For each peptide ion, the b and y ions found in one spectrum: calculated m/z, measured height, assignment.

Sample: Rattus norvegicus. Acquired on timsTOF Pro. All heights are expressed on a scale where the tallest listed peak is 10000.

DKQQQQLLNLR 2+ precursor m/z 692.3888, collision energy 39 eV
372.188	5679 b3
500.246	7036 b4
515.330	4692 y4
628.305	1111 b5
628.414	7407 y5
756.363	8394 b6
756.473	6543 y6
884.531	10000 y7
982.532	1235 b8
1012.590	4939 y8
1140.648	5186 y9

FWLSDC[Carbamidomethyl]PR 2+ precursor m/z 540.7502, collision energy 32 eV
272.172	2036 y2
334.155	3123 b2
432.202	2262 y3
547.229	1765 y4
634.261	3982 y5
747.345	10000 y6
809.329	2307 b6
933.425	1855 y7

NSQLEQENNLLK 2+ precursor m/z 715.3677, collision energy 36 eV
260.197	5586 y2
330.141	4070 b3
373.281	2483 y3
443.225	5723 b4
487.324	10000 y4
572.267	6689 b5
601.367	3311 y5
700.326	3103 b6
730.409	2690 y6
829.369	2896 b7
858.468	7173 y7
987.511	7104 y8
1057.454	2966 b9
1100.595	6069 y9
1170.539	2069 b10
1228.653	2345 y10

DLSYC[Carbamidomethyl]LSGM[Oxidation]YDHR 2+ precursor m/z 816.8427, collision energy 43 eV
312.178	10000 y2
316.150	2463 b3
479.214	4434 b4
590.268	3743 y4
639.244	4482 b5
737.304	2710 y5
752.328	3350 b6
794.325	4631 y6
881.357	4631 y7
896.382	1331 b8
994.441	7339 y8
1154.472	2512 y9
1317.535	493 y10
1321.508	493 b11

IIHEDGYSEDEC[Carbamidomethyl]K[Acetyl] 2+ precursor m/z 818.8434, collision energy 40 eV
349.154	10000 y2
364.234	5288 b3
478.197	3357 y3
493.277	5142 b4
593.224	6855 y4
608.304	7002 b5
665.325	3071 b6
722.266	4285 y5
809.298	6641 y6
828.389	4072 b7
915.421	3000 b8
972.362	786 y7
1029.383	3071 y8
1044.463	4143 b9
1159.490	4214 b10
1288.533	7070 b11
1410.511	1285 y11
1448.563	928 b12

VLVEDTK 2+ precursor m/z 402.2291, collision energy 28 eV
248.160	5312 y2
363.187	4062 y3
492.230	4922 y4
591.298	10000 y5
657.345	2695 b6
704.383	5234 y6

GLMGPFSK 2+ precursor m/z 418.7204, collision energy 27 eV
234.145	6055 y2
302.153	2888 b3
381.213	5986 y3
478.266	1549 y4
535.287	9790 y5
666.328	10000 y6

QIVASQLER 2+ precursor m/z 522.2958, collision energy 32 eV
304.162	10000 y2
341.218	5430 b3
545.304	3047 y4
632.336	8286 y5
703.373	9521 y6
740.430	4856 b7
802.442	8379 y7
915.526	5049 y8

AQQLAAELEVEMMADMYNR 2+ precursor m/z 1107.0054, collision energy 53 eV
328.162	6094 b3
441.246	7012 b4
512.283	6782 b5
583.266	10000 y4
583.320	4023 b6
698.293	5630 y5
712.362	7930 b7
769.330	8047 y6
825.446	7241 b8
900.370	4941 y7
954.489	3333 b9
1031.411	7588 y8
1053.557	4253 b10
1160.453	4941 y9
1182.600	7012 b11
1388.564	3794 y11
1630.691	2988 y13

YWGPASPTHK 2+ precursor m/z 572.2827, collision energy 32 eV
284.172	1222 y2
350.150	2095 b2
385.219	1047 y3
407.171	1846 b3
482.272	4041 y4
569.304	2269 y5
575.261	1147 b5
640.341	3516 y6
662.293	1547 b6
737.394	1346 y7
794.416	10000 y8
980.495	549 y9

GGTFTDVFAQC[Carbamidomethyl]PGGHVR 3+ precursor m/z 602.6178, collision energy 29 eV
216.098	2297 b3
311.675	2227 y6 2+
363.166	3286 b4
391.690	3215 y7 2+
411.246	2120 y3
455.719	3040 y8 2+
464.214	2262 b5
468.268	2085 y4
491.238	3640 y9 2+
525.289	742 y5
564.772	3003 y10 2+
579.241	1166 b6
614.306	3252 y11 2+
622.342	10000 y6
671.820	4487 y12 2+
678.309	2473 b7
722.344	4805 y13 2+
782.373	2367 y7
795.878	2827 y14 2+
825.378	1837 b8
896.415	1591 b9
910.431	1025 y8
981.468	4912 y9
1024.473	848 b10
1128.537	1661 y10
1184.504	883 b11

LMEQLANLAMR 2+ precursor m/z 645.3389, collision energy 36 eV
306.159	9771 y2
374.174	10000 b3
377.197	7700 y3
490.281	8047 y4
502.233	6553 b4
604.324	5864 y5
615.317	5518 b5
675.361	9082 y6
686.354	9312 b6
788.445	5288 y7
800.397	1265 b7
913.481	5059 b8
916.503	8623 y8
1045.546	7012 y9
1176.586	2299 y10